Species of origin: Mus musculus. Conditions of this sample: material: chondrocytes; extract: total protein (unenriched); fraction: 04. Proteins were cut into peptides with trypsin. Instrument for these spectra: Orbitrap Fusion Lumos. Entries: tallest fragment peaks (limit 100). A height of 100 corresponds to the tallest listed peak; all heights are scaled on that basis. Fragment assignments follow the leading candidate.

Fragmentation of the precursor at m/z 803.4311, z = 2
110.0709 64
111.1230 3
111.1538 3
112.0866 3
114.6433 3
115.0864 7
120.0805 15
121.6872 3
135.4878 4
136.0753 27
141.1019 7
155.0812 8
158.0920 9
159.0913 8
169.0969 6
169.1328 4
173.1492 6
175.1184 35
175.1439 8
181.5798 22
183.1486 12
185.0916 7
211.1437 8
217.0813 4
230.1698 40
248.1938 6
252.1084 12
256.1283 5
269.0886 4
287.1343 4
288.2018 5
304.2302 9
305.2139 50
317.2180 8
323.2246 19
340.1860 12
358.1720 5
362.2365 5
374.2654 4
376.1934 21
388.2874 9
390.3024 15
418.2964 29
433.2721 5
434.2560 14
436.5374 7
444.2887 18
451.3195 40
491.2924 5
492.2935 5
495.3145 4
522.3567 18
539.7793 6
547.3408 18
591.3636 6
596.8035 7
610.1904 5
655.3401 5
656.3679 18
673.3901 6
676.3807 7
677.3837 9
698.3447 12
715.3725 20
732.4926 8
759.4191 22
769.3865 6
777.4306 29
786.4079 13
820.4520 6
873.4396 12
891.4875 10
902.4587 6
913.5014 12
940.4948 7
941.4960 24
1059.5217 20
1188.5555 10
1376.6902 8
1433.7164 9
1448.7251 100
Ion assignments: 175.12 is y1, 376.19 is y4, 715.37 is y7, 786.41 is y8, 873.44 is y9, 1059.52 is y10, 1188.56 is y11, 418.30 is b1, 547.34 is b2, 820.45 is b4, 891.49 is b5, 158.09 is y1-17, 698.34 is y7-17, 769.39 is y8-17, 390.30 is a1, 256.13 is internal SAP, 340.19 is internal PLE, 112.09 is imm R-17, 159.09 is imm W, 305.21 is intact tag
Top candidate: [TMTpro]-LEWSAPLESGGR, 99%
PTMs: a TMTpro tag on the N-terminus; Calculated monoisotopic mass: 1604.8483 Da; Mass error: -0.4 ppm; Share of listed intensity explained: 29%; From protein: Ephrin type-B receptor 4 (Ephb4, P54761); Species: Mus musculus; Order not shown by the fragments: P6-E8, S9-G11